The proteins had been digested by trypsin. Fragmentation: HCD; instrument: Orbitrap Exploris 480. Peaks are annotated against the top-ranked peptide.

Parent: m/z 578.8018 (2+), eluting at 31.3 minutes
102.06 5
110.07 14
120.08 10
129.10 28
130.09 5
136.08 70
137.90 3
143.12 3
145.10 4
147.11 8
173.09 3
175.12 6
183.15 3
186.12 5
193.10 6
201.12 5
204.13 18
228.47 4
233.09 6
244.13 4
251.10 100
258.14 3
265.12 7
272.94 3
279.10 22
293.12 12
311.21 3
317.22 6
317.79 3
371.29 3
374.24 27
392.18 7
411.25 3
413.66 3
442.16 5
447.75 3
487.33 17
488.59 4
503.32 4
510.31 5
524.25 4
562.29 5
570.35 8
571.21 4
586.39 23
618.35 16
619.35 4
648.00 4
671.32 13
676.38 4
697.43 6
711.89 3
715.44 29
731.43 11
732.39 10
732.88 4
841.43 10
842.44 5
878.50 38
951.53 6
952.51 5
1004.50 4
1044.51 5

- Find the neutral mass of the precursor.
  The expression (m/z − 1.00728) × 2 evaluates to 1155.589 Da.

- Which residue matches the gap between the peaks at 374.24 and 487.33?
  The distance between the peaks is 113.09, which fits the residue mass of leucine or isoleucine (L/I), 113.08.

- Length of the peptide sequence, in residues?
  10 residues in total.

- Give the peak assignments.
  147.11  y1 +K
204.13  y2 +G
317.22  y3 +L
374.24  y4 +G
487.33  y5 +L
586.39  y6 +V
715.44  y7 +E
878.50  y8 +Y
279.10  b2 +DY
442.16  b3 +Y
571.21  b4 +E
129.10  y1-H2O
130.09  y1-NH3
186.12  y2-H2O
697.43  y7-H2O
251.10  a2
265.12  int YE-CO
293.12  int YE
392.18  int YEV
102.06  imm E
136.08  imm Y

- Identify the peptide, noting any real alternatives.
  1. DYYEVLGLGK - 0.99
Likely co-fragmented peptide: ATVHDFLGYLDKVEK, charge 3, m/z 578.98; its peaks: b2 173.09, y4 503.32, b5 524.25, y5 618.35, b6 671.32, y6 731.43, b8 841.43